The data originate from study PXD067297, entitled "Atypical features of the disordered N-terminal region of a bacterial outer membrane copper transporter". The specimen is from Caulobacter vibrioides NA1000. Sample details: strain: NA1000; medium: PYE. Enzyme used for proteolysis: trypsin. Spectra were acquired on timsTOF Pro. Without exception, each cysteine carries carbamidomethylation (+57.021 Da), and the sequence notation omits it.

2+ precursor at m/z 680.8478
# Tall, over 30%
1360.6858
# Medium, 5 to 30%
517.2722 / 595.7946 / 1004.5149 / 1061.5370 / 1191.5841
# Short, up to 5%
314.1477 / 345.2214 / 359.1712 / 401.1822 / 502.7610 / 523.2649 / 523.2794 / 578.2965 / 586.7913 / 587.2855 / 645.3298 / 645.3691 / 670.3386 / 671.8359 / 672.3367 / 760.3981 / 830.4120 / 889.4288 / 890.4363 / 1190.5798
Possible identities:
1) AVEGPFDKGDAVR (99%)
Modifications: none
Mass error: +2.0 ppm
Matched intensity: 92%
Bond coverage: 8 of 12
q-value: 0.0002
Protein: Glutamate 5-kinase (proB, B8GYI6)
Taxon: Caulobacter vibrioides
Residues the ladder does not order: P5-F6, G9-D10, A11-R13
Peak labels: 345.2214 = y3 | 517.2722 = y5 | 645.3691 = y6 | 760.3981 = y7 | 1004.5149 = y9 | 502.7610 = y9^2+ | 1061.5370 = y10 | 1190.5798 = y11 | 595.7946 = y11^2+ | 645.3298 = y12^2+ | 890.4363 = y8-NH3 | 586.7913 = y11-H2O^2+ | 587.2855 = y11-NH3^2+ | 671.8359 = prec-H2O^2+ | 672.3367 = prec-NH3^2+ | 1360.6858 = prec